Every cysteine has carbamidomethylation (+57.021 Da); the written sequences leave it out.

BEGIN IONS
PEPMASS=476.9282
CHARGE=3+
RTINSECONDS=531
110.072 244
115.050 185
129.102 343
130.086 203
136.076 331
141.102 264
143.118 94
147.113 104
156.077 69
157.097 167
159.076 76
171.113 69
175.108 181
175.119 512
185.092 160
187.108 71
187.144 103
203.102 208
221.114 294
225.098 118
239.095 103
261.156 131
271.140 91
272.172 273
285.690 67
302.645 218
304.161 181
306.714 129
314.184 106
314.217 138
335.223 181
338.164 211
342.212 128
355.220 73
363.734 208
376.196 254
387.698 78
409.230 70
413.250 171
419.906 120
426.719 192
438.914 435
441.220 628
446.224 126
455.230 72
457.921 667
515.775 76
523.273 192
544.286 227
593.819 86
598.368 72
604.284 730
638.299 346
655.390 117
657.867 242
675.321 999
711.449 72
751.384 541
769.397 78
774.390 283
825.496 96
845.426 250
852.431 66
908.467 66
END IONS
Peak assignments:
- 175.12: y1
- 304.16: y2
- 441.22: y3
- 221.11: y3^2
- 604.28: y4
- 302.65: y4^2
- 675.32: y5
- 338.16: y5^2
- 774.39: y6
- 387.70: y6^2
- 845.43: y7
- 544.29: y8^2
- 593.82: y9^2
- 342.21: b2
- 655.39: b4
- 825.50: b6
- 413.25: b6^2
- 314.22: a2
- 143.12: AV-CO internal
- 171.11: AV internal
- 314.18: K(gg)A internal
- 110.07: immonium H
- 136.08: immonium Y
Putative peptide: K(gg)VK(gg)AVAYHER
Reliability: strong
Modifications: a diglycine remnant of ubiquitin on K1 and a diglycine remnant of ubiquitin on K3
Calculated monoisotopic mass: 1427.7633 Da
Error: -0.4 ppm
Cleavages seen: 9 of 9
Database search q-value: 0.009
Source protein: Ribosomal protein L13A (rpL13A, Q9C1U7)
Protein positions: 164-173
Protein's organism: Phaffia rhodozyma
Neutral mass: 1427.763 Da
Residues whose order the peaks leave open: none

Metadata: This sample is of Phaffia rhodozyma origin. Sample details: strain: CBS 6938; genotype: wild type; material: cells; time: 12 h culture; extract: K-ε-GG ubiquitin remnant peptide enrichment. Protein cleavage by trypsin. Instrument used: Q Exactive HF-X. Fragmentation used: HCD.